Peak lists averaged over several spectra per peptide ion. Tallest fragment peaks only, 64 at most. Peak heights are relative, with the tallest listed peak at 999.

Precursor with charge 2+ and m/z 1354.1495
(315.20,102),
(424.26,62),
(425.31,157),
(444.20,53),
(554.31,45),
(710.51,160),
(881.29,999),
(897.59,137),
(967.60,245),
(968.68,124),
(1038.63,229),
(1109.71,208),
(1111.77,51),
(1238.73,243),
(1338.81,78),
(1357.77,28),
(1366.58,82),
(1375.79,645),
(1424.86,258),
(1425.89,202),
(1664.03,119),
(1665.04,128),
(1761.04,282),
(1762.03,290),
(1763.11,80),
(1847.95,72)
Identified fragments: y3 +HIR at 425.31, y6 +ATL at 710.51, y9 +AGE at 967.60, y10 +A at 1038.63, y11 +A at 1109.71, y12 +E at 1238.73, y14 +SV at 1424.86, y17 +PAA at 1664.03, y18 +P at 1761.04, y18 2+ at 881.29, y19 +S at 1847.95, y9 M+1 at 968.68, y14 M+1 at 1425.89, y17 M+1 at 1665.04, y18 M+1 at 1762.03
Candidate: ASGGEGAGSGESPPAASVEAAAGEATLHIR
Chance of being right: 90%
Alternative assignments: none in contention
PTMs: none | Formula: C111H179N35O44 | Monoisotopic mass: 2706.2845 Da

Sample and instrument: In terms of species, the sample is from Zea mays. Fragmentation used: HCD. Fragment m/z values are accurate only to about 0.5.